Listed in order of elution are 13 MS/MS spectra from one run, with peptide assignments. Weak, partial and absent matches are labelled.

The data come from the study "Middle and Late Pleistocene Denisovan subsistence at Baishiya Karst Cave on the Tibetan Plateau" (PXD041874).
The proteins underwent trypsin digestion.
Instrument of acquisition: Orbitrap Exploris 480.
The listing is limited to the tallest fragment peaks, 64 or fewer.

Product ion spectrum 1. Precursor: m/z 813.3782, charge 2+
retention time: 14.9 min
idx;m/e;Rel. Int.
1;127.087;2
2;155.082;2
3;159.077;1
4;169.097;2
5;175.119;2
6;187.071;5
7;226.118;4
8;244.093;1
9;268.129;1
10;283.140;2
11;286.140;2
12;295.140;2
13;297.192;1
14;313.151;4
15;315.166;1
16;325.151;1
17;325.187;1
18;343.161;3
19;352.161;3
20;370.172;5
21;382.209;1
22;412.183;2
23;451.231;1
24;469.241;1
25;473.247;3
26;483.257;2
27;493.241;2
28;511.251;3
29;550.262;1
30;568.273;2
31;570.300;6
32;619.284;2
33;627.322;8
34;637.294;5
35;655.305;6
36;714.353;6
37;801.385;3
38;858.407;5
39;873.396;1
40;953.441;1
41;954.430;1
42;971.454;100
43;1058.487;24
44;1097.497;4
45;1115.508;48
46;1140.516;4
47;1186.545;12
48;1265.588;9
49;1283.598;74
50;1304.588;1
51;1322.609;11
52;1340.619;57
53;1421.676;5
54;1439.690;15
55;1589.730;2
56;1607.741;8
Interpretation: GEVGPAGSP[Oxidation]GSSGPP[Oxidation]GQR
Estimated confidence: 75%
Alternative assignments: something else (25%)
Ions assigned:
mz,ion
971.454,y10
1283.598,y14
1340.619,y15
1115.508,y12
1058.487,y11
1439.690,y16
1186.545,y13
1322.609,y15-18
1265.588,y14-18
627.322,y6
714.353,y7
570.300,y5
655.305,b8
637.294,b8-18
187.071,b2
1421.676,y16-18
858.407,y9
1097.497,y12-18
226.118,int. GPA
313.151,int. PAGS
343.161,b4
511.251,b6
801.385,y8
473.247,y4
568.273,b7
155.082,int. GP
175.119,y1
169.097,int. PA
286.140,b3
493.241,b6-18
483.257,a6
283.140,int. GPAG
127.087,int. GP-28
159.077,a2
550.262,b7-18
325.187,int. VGPA
315.166,a4
268.129,b3-18
953.441,y10-18
954.430,y10-17
325.151,b4-18

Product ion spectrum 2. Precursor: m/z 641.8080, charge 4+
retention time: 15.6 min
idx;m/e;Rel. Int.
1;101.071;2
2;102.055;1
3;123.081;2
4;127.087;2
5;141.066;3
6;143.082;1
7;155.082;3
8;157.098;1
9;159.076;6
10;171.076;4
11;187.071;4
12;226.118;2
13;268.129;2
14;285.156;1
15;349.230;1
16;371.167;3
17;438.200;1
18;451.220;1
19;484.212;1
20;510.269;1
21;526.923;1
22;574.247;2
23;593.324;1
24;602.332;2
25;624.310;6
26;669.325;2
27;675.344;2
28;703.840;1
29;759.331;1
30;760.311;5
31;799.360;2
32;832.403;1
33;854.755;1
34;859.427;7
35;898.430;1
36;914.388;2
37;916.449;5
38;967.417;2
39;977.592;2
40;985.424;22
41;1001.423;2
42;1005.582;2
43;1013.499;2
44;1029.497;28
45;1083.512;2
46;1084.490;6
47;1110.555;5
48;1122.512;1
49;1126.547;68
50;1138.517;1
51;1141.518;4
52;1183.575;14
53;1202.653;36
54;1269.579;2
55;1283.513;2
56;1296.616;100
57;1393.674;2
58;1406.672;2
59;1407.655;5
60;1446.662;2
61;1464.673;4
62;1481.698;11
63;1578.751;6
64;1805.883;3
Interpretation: GESGNKGEPGAVGQP[Oxidation]GPP[Oxidation]GPSGEEGKR
Estimated confidence: 40%
Alternative assignments: something else (60%)
Ions assigned:
mz,ion
1296.616,y13
1126.547,y11
1029.497,y10
1183.575,y12
1481.698,y15
859.427,y8
159.076,a2
916.449,y9
1407.655,y14-17
1464.673,y15-17
187.071,b2
171.076,int. P[Oxidation]G
1805.883,y19
371.167,b8-18^2
155.082,int. PG
127.087,int. PG-28
967.417,b11-17
1083.512,b12
1406.672,y14-18
268.129,int. P[Oxidation]GP
101.071,imm. Q
675.344,y6
226.118,int. PGA
510.269,int. PGAVGQ
143.082,int. P[Oxidation]G-28
484.212,b11-17^2
898.430,y9-18
438.200,int. P[Oxidation]GPP[Oxidation]G
759.331,b8
703.840,y14-18^2
102.055,imm. E
157.098,int. VG
1122.512,b13-18
285.156,int. VGQ

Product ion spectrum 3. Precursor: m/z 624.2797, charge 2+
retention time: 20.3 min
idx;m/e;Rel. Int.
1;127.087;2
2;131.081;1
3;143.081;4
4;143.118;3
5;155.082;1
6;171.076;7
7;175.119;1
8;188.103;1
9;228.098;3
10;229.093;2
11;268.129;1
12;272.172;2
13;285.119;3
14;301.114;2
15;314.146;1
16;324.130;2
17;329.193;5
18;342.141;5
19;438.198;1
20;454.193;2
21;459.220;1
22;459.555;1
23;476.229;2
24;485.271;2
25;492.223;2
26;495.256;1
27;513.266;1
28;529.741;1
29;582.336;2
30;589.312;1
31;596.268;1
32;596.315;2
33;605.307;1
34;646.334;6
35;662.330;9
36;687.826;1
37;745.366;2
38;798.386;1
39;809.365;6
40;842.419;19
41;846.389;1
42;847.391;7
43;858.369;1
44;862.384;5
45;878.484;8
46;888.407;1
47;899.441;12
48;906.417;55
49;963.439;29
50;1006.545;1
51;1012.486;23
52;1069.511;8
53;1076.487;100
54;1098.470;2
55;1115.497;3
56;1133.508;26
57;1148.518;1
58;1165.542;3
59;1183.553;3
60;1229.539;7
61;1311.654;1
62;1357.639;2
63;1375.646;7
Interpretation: no confident match

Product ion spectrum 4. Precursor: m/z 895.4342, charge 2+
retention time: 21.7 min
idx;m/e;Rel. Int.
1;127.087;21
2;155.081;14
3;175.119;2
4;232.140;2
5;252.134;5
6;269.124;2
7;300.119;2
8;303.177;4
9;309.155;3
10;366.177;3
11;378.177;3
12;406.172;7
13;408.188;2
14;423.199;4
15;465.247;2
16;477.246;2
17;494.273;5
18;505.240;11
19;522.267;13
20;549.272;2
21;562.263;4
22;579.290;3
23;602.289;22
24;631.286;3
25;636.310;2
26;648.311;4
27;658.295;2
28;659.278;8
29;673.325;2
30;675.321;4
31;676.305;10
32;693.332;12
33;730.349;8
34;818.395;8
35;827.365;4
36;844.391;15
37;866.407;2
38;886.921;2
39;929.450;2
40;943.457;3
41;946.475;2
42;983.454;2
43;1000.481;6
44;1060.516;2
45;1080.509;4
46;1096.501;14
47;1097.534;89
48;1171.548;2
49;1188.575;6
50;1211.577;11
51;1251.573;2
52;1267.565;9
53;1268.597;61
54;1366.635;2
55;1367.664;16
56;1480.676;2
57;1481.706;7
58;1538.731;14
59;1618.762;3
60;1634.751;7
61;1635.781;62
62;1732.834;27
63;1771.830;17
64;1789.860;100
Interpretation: GPPGNVGNPGVNGAP[Oxidation]GEAGR
Estimated confidence: 75%
Alternative assignments: something else (25%)
Ions assigned:
mz,ion
1789.860,precursor
1097.534,y12
1635.781,y18
1268.597,y14
1732.834,y19
602.289,y6
127.087,a2
1367.664,y15
844.391,y9
155.081,b2
1538.731,y17
522.267,b6
693.332,b8
1211.577,y13
505.240,b6-17
676.305,b8-17
818.395,y18^2
730.349,y8
1481.706,y16
406.172,b5-17
1188.575,b14
1000.481,y11
494.273,a6
252.134,b3
1080.509,y12-17
303.177,y3
675.321,b8-18
423.199,b5
562.263,b7-17
827.365,y9-17
579.290,b7
943.457,y10
1618.762,y18-17
366.177,int. PPGN
309.155,b4
673.325,y7
1251.573,y14-17
1171.548,b14-17
549.272,y12^2
886.921,precursor-17^2
269.124,int. PGN
300.119,int. P[Oxidation]GE
983.454,y11-17
1060.516,b12
465.247,int. PPGNV
929.450,b11-17
946.475,b11
232.140,y2
175.119,y1

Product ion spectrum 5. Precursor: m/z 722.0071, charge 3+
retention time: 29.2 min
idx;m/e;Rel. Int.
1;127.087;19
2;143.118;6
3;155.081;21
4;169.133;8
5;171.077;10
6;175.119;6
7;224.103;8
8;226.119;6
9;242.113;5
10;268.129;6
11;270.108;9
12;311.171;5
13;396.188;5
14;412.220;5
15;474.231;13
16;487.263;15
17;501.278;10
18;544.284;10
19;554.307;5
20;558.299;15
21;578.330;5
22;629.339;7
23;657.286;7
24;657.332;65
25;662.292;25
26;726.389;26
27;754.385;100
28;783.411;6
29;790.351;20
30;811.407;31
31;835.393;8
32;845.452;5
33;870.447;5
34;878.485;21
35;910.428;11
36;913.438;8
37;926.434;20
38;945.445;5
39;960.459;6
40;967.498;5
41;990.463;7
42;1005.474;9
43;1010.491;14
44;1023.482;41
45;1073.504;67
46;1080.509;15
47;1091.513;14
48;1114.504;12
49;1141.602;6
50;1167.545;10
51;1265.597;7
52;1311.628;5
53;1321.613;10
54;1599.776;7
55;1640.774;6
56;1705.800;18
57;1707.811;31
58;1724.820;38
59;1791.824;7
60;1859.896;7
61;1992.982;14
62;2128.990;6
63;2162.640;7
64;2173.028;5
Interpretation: GAAGPP[Oxidation]GPPGSAGTP[Oxidation]GLQGMP[Oxidation]GER
Estimated confidence: 20%
Alternative assignments: GAAGPPGPP[Oxidation]GSAGTP[Oxidation]GLQGMP[Oxidation]GER (15%); something else (65%)
The fragments leave the site open.
Ions assigned for the first candidate:
mz,ion
1073.504,y10
662.292,y6
790.351,y7
1091.513,b14
474.231,y4
990.463,b13
960.459,y9
1640.774,y17
175.119,y1
945.445,y20-18^2

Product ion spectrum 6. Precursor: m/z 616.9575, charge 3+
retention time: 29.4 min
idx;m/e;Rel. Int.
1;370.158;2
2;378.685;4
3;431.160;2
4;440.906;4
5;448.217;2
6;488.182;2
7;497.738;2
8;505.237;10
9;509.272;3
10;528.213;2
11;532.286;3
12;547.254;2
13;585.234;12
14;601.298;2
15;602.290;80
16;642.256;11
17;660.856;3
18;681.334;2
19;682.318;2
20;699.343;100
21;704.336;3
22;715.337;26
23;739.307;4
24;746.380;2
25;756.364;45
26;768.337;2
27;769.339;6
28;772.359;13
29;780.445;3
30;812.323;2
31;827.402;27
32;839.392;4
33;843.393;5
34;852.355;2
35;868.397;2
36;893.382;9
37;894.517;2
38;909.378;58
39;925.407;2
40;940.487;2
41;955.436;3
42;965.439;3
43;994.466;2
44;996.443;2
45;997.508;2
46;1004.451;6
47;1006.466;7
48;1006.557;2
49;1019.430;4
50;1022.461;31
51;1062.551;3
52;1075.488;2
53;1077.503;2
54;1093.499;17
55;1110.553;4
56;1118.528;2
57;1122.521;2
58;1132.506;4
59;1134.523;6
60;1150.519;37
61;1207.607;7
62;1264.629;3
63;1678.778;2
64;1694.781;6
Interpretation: GPP[Oxidation]GP[Oxidation]M[Oxidation]GPP[Oxidation]GLAGPPGESGR
Estimated confidence: 35%
Alternative assignments: GP[Oxidation]P[Oxidation]GPM[Oxidation]GPP[Oxidation]GLAGPPGESGR (20%); GP[Oxidation]P[Oxidation]GP[Oxidation]MGPP[Oxidation]GLAGPPGESGR (15%); something else (30%)
The fragments leave the site open.
Ions assigned for the first candidate:
mz,ion
699.343,y7
602.290,y6
909.378,b10
756.364,y8
1150.519,b13
1022.461,b11
827.402,y9
1093.499,b12
585.234,b6
642.256,b7
505.237,y5
1207.607,y13
1004.451,b11-18
1694.781,y18
378.685,y8^2
739.307,b8
1110.553,y12
1132.506,b13-18
509.272,int. PP[Oxidation]GLAG
1264.629,y14
994.466,a11
448.217,y4
940.487,y10
1122.521,a13
997.508,y11
681.334,y7-18
852.355,b9
682.318,y7-17
1075.488,b12-18
528.213,int. PP[Oxidation]GP[Oxidation]M[Oxidation]
488.182,int. P[Oxidation]GP[Oxidation]M[Oxidation]G
431.160,int. P[Oxidation]GP[Oxidation]M[Oxidation]

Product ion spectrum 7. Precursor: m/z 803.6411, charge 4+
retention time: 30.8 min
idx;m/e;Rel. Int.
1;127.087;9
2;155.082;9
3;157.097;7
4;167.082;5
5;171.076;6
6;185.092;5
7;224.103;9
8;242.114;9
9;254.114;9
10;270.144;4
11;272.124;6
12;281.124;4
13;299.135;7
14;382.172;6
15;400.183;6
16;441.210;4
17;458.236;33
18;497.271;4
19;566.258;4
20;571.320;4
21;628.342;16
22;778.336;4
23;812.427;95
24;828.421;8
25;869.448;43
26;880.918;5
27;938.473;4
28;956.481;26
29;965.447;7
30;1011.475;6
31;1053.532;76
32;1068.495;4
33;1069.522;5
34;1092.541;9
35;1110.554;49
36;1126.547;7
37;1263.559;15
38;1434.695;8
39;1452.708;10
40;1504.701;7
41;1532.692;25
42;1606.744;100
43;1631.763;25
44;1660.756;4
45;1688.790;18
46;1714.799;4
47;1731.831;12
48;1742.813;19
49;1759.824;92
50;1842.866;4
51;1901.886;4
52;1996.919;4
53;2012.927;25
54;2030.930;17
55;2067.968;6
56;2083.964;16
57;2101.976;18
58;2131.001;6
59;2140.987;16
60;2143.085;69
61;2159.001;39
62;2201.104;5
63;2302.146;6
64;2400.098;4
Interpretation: GPSGPP[Oxidation]GPDGNKGEP[Oxidation]GVVGAP[Oxidation]GTAGPSGPSGLPGER
Estimated confidence: 70%
Alternative assignments: something else (30%)
Ions assigned:
mz,ion
812.427,y8
1759.824,b20
1053.532,y11
1110.554,y12
869.448,y9
2159.001,b25
458.236,y4
956.481,y10
1631.763,b18
2012.927,b23-18
1532.692,b17
1742.813,b20-17
2101.976,b24
1688.790,b19
2030.930,b23
628.342,y6
2083.964,b24-18
2140.987,b25-18
1263.559,b14
1731.831,a20
1452.708,y16
224.103,b3-18
1092.541,y12-18
254.114,int. P[Oxidation]GT-18
127.087,a2
155.082,b2
242.114,b3
1434.695,y16-18
299.135,b4
965.447,b22^2
1504.701,a17
157.097,int. GV
171.076,int. P[Oxidation]G
272.124,int. P[Oxidation]GT
2131.001,a25
400.183,int. P[Oxidation]GTAG
167.082,int. PS-18
185.092,int. PS
778.336,b9
571.320,y5
281.124,b4-18
566.258,b7
497.271,int. P[Oxidation]GVVGA
938.473,y10-18
270.144,int. P[Oxidation]GV
441.210,y4-17
2400.098,b28

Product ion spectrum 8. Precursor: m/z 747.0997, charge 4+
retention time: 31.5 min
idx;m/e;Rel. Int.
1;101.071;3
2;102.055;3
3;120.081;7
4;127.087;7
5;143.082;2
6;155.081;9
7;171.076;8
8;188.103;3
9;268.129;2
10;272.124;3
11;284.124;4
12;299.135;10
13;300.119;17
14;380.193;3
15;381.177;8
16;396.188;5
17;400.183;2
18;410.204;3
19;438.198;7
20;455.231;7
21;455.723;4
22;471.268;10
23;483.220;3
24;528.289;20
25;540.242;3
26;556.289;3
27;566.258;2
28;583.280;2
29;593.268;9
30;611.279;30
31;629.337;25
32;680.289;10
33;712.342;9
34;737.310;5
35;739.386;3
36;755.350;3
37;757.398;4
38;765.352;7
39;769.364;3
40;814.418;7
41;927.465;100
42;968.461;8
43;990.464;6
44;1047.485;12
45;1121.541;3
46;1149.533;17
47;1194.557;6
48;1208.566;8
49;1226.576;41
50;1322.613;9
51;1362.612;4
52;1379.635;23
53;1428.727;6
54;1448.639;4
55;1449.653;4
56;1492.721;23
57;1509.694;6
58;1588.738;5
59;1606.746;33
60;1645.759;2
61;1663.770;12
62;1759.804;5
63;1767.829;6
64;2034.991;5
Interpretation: GPP[Oxidation]GASGAPGPQGFQGPPGEP[Oxidation]GEP[Oxidation]GQTGPAGAR
Estimated confidence: 65%
Alternative assignments: something else (35%)
Ions assigned:
mz,ion
927.465,y10
1226.576,y13
1606.746,y17
611.279,b8
629.337,y7
1379.635,b16
528.289,y6
300.119,int. GEP[Oxidation]
1047.485,b13
1663.770,y18
299.135,int. P[Oxidation]GQ
471.268,y5
593.268,b8-18
1322.613,b15
155.081,b2
171.076,int. P[Oxidation]G
381.177,int. PPGE
1208.566,y13-18
814.418,y9
127.087,a2
120.081,imm. F
765.352,b10
455.231,y10-18^2
1509.694,y16
990.464,b12
1194.557,b14
1759.804,b20
396.188,b5
1588.738,y17-18
455.723,y10-17^2
284.124,int. PGE
757.398,y8
1362.612,b16-17
380.193,int. PGPQ
540.242,b7
101.071,imm. Q
102.055,imm. E
755.350,y16^2
739.386,y8-18
483.220,b6
268.129,b3
400.183,int. P[Oxidation]GQT
583.280,a8
143.082,int. P[Oxidation]G-28
1645.759,y18-18

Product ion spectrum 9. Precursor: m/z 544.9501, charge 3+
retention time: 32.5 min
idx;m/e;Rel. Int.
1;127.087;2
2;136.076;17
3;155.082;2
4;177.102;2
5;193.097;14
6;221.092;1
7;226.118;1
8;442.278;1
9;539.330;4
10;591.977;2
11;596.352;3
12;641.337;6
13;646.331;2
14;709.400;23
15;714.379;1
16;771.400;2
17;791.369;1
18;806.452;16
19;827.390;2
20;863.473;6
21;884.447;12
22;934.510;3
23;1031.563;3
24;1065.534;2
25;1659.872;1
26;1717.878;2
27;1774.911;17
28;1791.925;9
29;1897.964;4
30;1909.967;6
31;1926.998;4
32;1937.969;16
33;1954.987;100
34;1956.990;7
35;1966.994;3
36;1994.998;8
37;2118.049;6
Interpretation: GSTGEIGPAGPP[Oxidation]GPPGLR
Estimated confidence: 40%
Alternative assignments: something else (60%)
Ions assigned:
mz,ion
709.400,y7
806.452,y8
863.473,y9
539.330,y5
934.510,y10
1031.563,y11
596.352,y6
827.390,b10
442.278,y4

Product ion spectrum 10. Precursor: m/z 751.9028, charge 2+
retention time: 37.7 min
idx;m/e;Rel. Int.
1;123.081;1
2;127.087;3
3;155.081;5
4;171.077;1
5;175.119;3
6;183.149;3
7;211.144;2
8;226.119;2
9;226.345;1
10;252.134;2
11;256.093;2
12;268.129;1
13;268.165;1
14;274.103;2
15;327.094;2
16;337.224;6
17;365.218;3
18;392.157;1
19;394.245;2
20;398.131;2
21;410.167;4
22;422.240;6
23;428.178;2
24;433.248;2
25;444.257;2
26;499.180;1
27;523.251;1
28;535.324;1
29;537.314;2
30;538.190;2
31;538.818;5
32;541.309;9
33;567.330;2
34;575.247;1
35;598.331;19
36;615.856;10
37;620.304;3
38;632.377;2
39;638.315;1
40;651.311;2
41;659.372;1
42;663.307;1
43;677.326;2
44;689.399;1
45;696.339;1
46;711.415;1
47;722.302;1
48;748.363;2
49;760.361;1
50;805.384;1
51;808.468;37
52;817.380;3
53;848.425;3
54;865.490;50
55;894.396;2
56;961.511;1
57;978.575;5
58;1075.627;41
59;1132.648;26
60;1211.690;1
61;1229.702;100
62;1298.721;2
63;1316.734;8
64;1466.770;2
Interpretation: EGSPGPLGPIGPP[Oxidation]GVR
Estimated confidence: 70%
Alternative assignments: something else (30%)
Ions assigned:
mz,ion
1229.702,y13
865.490,y9
1075.627,y11
808.468,y8
1132.648,y12
598.331,y6
541.309,y5
1316.734,y14
422.240,int. PGPLG
978.575,y10
155.081,int. PG
410.167,b5-18
365.218,int. PGPL
183.149,int. PL-28
175.119,y1
620.304,b7-18
127.087,int. PG-28
433.248,y9^2
444.257,y4
1298.721,y14-18
677.326,b8-18
256.093,b3-18
274.103,b3
252.134,int. PGP
428.178,b5
211.144,int. PL
171.077,int. P[Oxidation]G
535.324,int. PLGPIG
268.129,int. GPP[Oxidation]
268.165,int. GPL
638.315,b7
711.415,y7

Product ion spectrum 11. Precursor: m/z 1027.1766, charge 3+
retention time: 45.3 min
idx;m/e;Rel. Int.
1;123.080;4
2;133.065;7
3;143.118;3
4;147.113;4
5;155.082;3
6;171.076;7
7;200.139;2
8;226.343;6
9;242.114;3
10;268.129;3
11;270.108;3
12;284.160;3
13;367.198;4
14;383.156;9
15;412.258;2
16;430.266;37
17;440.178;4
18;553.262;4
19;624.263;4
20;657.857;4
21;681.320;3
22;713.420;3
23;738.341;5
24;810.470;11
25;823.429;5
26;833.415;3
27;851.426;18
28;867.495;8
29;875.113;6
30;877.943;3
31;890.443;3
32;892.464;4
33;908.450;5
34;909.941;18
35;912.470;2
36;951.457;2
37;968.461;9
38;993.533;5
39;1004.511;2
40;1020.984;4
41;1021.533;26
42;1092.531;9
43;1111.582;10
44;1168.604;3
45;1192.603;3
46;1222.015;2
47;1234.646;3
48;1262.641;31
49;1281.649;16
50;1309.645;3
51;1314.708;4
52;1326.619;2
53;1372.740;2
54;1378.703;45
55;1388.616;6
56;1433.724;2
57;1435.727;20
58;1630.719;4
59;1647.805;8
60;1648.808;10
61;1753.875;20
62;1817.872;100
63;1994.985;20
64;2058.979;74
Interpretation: GIP[Oxidation]GPVGEQGLPGSP[Oxidation]GPDGPP[Oxidation]GPM[Oxidation]GPP[Oxidation]GLP[Oxidation]GLK
Estimated confidence: 55%
Alternative assignments: GIP[Oxidation]GPVGEQGLPGSP[Oxidation]GPDGPP[Oxidation]GP[Oxidation]MGPP[Oxidation]GLP[Oxidation]GLK (15%); something else (30%)
The fragments leave the site open.
Ions assigned for the first candidate:
mz,ion
1817.872,y19
2058.979,y22
1378.703,y14
430.266,y4
1262.641,b14
1021.533,b11
1994.985,y22-64
1753.875,y19-64
1435.727,y15
851.426,b9
1281.649,y13
810.470,y8
1111.582,y11
1648.808,y17 M+1
383.156,int. P[Oxidation]GPD
1647.805,y17
867.495,y9
171.076,int. P[Oxidation]G
908.450,b10
993.533,a11
823.429,a9
553.262,int. P[Oxidation]GPVGE
1314.708,y14-64
147.113,y1
367.198,int. P[Oxidation]GPV
1020.984,y22-18^2
440.178,int. P[Oxidation]GPDG
1168.604,y12
155.082,int. GP
713.420,y7
143.118,a2
284.160,b3
833.415,b9-18
242.114,int. PGS
270.108,int. GPD
1234.646,a14
268.129,int. P[Oxidation]GP
890.443,b10-18
1004.511,b11-17
412.258,y4-18

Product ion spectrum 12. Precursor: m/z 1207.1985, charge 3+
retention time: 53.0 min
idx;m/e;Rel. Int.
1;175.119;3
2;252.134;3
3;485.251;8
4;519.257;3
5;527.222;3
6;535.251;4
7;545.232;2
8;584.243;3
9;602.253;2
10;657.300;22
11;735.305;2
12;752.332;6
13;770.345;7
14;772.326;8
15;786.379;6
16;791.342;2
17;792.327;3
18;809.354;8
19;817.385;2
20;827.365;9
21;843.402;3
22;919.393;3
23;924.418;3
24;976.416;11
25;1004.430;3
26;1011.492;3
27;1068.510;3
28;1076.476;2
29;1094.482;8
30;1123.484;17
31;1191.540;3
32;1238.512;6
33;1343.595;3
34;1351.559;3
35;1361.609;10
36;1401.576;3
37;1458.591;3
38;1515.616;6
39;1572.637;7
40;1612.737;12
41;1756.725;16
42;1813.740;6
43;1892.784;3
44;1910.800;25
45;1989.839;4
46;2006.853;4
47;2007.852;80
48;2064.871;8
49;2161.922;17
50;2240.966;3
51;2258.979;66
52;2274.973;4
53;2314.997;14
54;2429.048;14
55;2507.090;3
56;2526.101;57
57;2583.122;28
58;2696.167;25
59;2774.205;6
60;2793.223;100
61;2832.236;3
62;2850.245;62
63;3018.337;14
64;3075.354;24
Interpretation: GSQGSQGPAGPP[Oxidation]GPP[Oxidation]GPPGPPGPSGGGYDFGFDGDFYR
Estimated confidence: 75%
Alternative assignments: something else (25%)
Ions assigned:
mz,ion
2793.223,y28
2007.852,y19
2258.979,y22
2850.245,y29
2526.101,y25
2583.122,y26
2696.167,y27
1910.800,y18
3075.354,y32
657.300,y5
2161.922,y21
1123.484,y9
1756.725,y16
3018.337,y31
2429.048,y24
1612.737,b19
976.416,y8
1361.609,b16
827.365,b10
1094.482,b13
772.326,y6
485.251,y3
2064.871,y20
809.354,b10-18
1572.637,y14
770.345,b9
1238.512,y10
1515.616,y13
752.332,b9-18
1813.740,y17
535.251,int. PP[Oxidation]GPP[Oxidation]G
1989.839,y19-18
1191.540,b14
1343.595,b16-18
924.418,b11
2832.236,y29-18
919.393,y7
527.222,b6-18
1458.591,y12
175.119,y1
519.257,int. PP[Oxidation]GPPG
1004.430,y19^2
252.134,int. GPP
1401.576,y11
584.243,b7-18
2240.966,y22-18
1892.784,y18-18
545.232,b6
1076.476,b13-18
602.253,b7

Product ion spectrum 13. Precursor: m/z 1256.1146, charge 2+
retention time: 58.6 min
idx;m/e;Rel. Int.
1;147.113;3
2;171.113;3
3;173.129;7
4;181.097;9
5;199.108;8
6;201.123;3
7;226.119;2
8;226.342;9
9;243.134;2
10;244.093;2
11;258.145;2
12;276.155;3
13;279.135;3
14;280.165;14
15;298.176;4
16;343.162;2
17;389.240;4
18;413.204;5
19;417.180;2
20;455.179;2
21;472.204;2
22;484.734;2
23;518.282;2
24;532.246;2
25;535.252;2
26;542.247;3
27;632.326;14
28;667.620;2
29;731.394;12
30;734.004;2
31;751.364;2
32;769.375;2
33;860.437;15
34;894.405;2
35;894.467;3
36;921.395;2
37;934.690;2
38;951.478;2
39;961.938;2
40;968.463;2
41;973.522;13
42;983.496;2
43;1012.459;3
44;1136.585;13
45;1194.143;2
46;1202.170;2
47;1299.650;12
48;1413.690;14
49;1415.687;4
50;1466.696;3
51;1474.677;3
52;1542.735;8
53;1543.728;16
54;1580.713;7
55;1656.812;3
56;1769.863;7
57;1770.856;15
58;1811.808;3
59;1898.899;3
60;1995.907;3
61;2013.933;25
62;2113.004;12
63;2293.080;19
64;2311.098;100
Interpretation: SIPTVN[Deamidated]ENLENYYLEVNELEK
Estimated confidence: 98%
Alternative assignments: none
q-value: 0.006
Ions assigned:
mz,ion
2311.098,y19
2013.933,y16
2293.080,y19-18
860.437,y7
632.326,y5
280.165,b3-18
1413.690,y11
973.522,y8
1136.585,y9
1299.650,y10
2113.004,y17
731.394,y6
181.097,int. PT-18
1542.735,y12
199.108,int. PT
173.129,a2
1769.863,y14
413.204,int. PTVN[Deamidated]
298.176,b3
389.240,y3
542.247,int. PTVN[Deamidated]E
276.155,y2
147.113,y1
1898.899,y15
1995.907,y16-18
171.113,int. PT-28
201.123,b2
951.478,b9-18
472.204,int. N[Deamidated]ENL
518.282,y4
343.162,int. EVN
243.134,int. LE
258.145,y2-18
244.093,int. EN